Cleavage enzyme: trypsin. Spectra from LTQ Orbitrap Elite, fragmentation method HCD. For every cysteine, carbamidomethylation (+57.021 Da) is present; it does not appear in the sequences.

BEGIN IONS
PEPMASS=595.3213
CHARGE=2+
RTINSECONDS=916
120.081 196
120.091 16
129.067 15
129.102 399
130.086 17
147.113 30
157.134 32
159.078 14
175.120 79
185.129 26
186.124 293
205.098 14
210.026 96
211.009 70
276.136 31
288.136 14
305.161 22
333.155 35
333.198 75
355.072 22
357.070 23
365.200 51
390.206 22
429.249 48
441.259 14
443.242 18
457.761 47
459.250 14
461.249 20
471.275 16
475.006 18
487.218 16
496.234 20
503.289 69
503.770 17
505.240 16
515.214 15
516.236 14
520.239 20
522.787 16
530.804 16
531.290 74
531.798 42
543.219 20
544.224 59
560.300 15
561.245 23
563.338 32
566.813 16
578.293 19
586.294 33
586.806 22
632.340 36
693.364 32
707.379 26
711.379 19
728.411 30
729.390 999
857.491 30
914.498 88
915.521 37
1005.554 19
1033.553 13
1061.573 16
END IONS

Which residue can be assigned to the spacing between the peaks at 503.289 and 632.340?
The gap is 129.051, which matches glutamine (Q) with deamidation, residue mass 129.043.

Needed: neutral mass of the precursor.
1188.628 Da, found by subtracting 1.00728 from the m/z and multiplying the difference by 2.

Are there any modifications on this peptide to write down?
Yes, this peptide has deamidation on Q7.

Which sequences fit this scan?
GAFGKPQ[+0.9840]GTVAR - 0.98

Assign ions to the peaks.
120.081 -> F immonium, 129.067 -> b2, 159.078 -> int(GT), 175.120 -> y1, 186.124 -> int(GK), 205.098 -> int(FG), 276.136 -> b3, 305.161 -> a4, 333.155 -> b4, 365.200 -> y7 2+, 429.249 -> y8 2+, 443.242 -> b5-H2O, 457.761 -> y9 2+, 461.249 -> b5, 503.289 -> y5, 522.787 -> y10-NH3 2+, 531.290 -> y10 2+, 566.813 -> y11 2+, 586.806 -> prec-NH3 2+, 632.340 -> y6, 711.379 -> y7-H2O, 729.390 -> y7, 857.491 -> y8, 914.498 -> y9, 1061.573 -> y10

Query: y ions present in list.
y1, y5, y6, y7, y8, y9, y10 and y11.

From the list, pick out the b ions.
b2, b3, b4 and b5.

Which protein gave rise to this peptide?
Ribosomal protein uL16-like (RPL10L, Q96L21), residues 117 to 128; number of other genes with the same peptide: 1.

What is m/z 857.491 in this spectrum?
m/z 857.491 = y8; the last 8 residues (KPQGTVAR), charge 1+.